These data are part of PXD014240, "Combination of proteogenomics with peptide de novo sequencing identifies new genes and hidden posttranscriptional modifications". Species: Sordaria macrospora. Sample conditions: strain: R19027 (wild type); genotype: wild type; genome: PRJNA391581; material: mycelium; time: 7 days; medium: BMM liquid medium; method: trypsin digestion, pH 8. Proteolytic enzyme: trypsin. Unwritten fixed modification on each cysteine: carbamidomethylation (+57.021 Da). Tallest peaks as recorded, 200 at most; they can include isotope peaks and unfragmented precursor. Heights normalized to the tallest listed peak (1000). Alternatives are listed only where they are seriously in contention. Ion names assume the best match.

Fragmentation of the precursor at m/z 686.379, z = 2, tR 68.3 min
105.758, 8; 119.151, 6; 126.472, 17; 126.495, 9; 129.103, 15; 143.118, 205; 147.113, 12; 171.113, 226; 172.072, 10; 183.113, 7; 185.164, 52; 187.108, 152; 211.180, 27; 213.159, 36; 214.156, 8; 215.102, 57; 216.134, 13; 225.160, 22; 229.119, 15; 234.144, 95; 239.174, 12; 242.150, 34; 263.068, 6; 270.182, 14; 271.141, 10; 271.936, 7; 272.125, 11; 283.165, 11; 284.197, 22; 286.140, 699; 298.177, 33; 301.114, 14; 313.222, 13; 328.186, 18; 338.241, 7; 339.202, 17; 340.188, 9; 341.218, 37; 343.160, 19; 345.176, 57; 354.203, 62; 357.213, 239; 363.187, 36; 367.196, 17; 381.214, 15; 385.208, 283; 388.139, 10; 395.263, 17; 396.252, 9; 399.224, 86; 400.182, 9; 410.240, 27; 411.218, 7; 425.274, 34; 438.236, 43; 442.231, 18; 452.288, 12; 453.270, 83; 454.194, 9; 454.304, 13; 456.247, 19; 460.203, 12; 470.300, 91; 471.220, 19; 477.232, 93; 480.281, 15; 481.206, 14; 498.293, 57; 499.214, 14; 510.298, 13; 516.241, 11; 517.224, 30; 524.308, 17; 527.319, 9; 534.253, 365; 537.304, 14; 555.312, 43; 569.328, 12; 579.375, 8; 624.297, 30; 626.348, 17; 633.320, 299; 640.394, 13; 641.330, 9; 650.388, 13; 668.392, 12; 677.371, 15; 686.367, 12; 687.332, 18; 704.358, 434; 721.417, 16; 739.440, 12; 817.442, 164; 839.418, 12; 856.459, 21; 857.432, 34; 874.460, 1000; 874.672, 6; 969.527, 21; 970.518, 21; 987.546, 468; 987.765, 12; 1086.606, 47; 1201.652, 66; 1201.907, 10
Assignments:
  147.11 y1
  234.14 y2
  363.19 y3
  477.23 y4
  534.25 y5
  633.32 y6
  704.36 y7
  817.44 y8
  874.46 y9
  987.55 y10
  1086.61 y11
  1201.65 y12
  171.11 b2
  286.14 b3
  385.21 b4
  498.29 b5
  555.31 b6
  668.39 b7
  739.44 b8
  129.10 y1-H2O
  216.13 y2-H2O
  345.18 y3-H2O
  460.20 y4-NH3
  516.24 y5-H2O
  517.22 y5-NH3
  856.46 y9-H2O
  857.43 y9-NH3
  969.53 y10-H2O
  970.52 y10-NH3
  367.20 b4-H2O
  480.28 b5-H2O
  537.30 b6-H2O
  650.39 b7-H2O
  721.42 b8-H2O
  143.12 a2
  357.21 a4
  470.30 a5
  527.32 a6
  677.37 prec-H2O(2+)
  172.07 int GN
  185.16 int VL-CO
  187.11 int DV-CO
  213.16 int VL
  215.10 int DV
  229.12 int LD
  242.15 int GLA
  270.18 int VLG
  271.14 int VGN
  284.20 int LGL
  301.11 int GNE
  328.19 int LDV
  341.22 int GLAV
  400.18 int VGNE
Call: GLDVLGLAVGNESK (prob. 99%)
Modified residues: none
Molecular formula: C59H102N16O21
Share of listed intensity explained: 86%
Bonds covered: 12 of 13
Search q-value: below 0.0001
Organism: Sordaria macrospora
Precursor neutral mass: 1370.743 Da
Stretches of unproven order: G1-L2